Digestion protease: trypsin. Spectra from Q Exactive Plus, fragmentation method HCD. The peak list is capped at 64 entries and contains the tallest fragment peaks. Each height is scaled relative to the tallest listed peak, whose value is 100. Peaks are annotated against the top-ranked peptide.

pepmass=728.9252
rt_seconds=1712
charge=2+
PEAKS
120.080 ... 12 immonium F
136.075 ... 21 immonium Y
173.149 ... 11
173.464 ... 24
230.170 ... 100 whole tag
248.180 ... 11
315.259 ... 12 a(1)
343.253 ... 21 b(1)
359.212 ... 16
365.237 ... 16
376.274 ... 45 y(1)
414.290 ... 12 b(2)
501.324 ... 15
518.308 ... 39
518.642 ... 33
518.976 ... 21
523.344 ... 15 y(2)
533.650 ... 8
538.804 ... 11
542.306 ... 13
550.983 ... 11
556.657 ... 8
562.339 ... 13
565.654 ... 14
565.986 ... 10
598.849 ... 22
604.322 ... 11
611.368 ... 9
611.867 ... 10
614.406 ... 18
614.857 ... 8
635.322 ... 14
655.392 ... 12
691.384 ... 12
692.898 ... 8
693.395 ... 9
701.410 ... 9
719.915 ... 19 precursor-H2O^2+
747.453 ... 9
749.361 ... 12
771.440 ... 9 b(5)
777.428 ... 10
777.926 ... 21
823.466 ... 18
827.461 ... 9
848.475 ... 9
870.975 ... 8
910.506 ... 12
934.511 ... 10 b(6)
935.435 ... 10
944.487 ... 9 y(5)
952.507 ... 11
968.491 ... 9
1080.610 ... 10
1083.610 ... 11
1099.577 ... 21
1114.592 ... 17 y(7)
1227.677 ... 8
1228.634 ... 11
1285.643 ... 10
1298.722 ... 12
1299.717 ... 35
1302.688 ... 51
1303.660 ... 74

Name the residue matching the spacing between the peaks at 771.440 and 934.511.
Gap: 163.071 | Match: tyrosine (Y) | Residue mass: 163.063

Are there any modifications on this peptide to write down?
Yes: a TMT 6/10/11-plex tag on the N-terminus and a TMT 6/10/11-plex tag on K8.

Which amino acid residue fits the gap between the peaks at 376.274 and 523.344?
The peaks are 147.070 apart, matching phenylalanine (F) with residue mass 147.068.

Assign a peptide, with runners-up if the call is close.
{"[+229.1629]-IAVEEYFK[+229.1629]": "secure"}

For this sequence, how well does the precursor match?
The calculated m/z comes out at 728.9262, for an error of -1.4 ppm.

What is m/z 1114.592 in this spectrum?
The peak at m/z 1114.592 comes from y(7), that is, the last 7 residues (AVEEYFK), charge 1+.

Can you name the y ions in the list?
y1, y2, y5 and y7.